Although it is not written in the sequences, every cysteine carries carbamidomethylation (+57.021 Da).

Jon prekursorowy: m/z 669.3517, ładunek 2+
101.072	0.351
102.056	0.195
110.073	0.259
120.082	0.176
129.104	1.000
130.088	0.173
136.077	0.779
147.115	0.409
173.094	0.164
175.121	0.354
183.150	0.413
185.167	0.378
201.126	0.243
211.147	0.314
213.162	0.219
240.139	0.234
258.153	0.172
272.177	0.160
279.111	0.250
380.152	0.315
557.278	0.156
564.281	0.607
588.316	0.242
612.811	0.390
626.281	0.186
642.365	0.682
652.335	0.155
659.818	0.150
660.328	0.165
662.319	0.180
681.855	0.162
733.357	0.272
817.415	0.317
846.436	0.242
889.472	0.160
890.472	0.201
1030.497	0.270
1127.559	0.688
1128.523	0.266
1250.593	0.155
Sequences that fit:
1) LPPPETPDACLK: strong
Molecular formula: C59H96N14O19S
Calculated mass: 1336.6697 Da
Backbone bonds with an ion: 4 of 11
Protein's organism: Homo sapiens
Stretches of unproven order: P4-L11
Assignments:
y1-H2O: 129.104
y10: 1127.559
y10^2+: 564.281
a2: 183.150
y1: 147.115
y11^2+: 612.811
b2: 211.147
y9: 1030.497
immonium E: 102.056
y1-NH3: 130.088

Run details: Organism of origin: Homo sapiens. The sample: strain: HK-2; material: cells. The protein sample was treated with trypsin for digestion. Instrument: Q Exactive (fragmentation by HCD).